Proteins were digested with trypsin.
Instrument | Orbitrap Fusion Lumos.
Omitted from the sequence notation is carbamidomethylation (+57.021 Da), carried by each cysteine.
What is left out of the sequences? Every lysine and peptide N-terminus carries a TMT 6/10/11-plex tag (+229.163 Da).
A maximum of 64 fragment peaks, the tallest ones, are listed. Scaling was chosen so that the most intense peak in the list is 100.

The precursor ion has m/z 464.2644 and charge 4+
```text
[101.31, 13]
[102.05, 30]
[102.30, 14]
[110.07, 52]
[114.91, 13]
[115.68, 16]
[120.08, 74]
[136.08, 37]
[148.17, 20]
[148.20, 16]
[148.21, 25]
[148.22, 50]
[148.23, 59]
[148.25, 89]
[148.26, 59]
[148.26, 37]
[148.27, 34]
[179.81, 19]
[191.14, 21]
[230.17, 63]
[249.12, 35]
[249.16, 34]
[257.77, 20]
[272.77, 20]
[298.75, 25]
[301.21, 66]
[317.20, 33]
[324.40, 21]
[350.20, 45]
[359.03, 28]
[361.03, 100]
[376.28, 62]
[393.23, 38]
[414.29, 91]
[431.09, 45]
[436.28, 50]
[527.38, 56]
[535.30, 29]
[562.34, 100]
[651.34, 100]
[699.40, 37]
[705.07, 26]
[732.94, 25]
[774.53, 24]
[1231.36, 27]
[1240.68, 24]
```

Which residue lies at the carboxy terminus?
K = lysine.

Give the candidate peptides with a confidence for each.
ALLEEIEQHGEK
Match confidence: 99%
Other candidates: n/a

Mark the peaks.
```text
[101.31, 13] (none)
[102.05, 30] (immonium E)
[102.30, 14] (none)
[110.07, 52] (immonium H)
[114.91, 13] (none)
[115.68, 16] (none)
[120.08, 74] (none)
[136.08, 37] (none)
[148.17, 20] (none)
[148.20, 16] (none)
[148.21, 25] (none)
[148.22, 50] (none)
[148.23, 59] (none)
[148.25, 89] (none)
[148.26, 59] (none)
[148.26, 37] (none)
[148.27, 34] (none)
[179.81, 19] (none)
[191.14, 21] (none)
[230.17, 63] (whole tag)
[249.12, 35] (none)
[249.16, 34] (none)
[257.77, 20] (none)
[272.77, 20] (none)
[298.75, 25] (none)
[301.21, 66] (b1)
[317.20, 33] (none)
[324.40, 21] (none)
[350.20, 45] (y4 2+)
[359.03, 28] (none)
[361.03, 100] (none)
[376.28, 62] (y1)
[393.23, 38] (none)
[414.29, 91] (b2)
[431.09, 45] (none)
[436.28, 50] (none)
[527.38, 56] (b3)
[535.30, 29] (y7 2+)
[562.34, 100] (y3)
[651.34, 100] (none)
[699.40, 37] (y4)
[705.07, 26] (none)
[732.94, 25] (none)
[774.53, 24] (none)
[1231.36, 27] (none)
[1240.68, 24] (none)
```

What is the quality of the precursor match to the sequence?
Expected m/z 464.2648; deviation -0.8 ppm.

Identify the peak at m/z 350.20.
The peak at m/z 350.20 belongs to y4 2+, i.e. the last 4 residues (HGEK), charge 2+.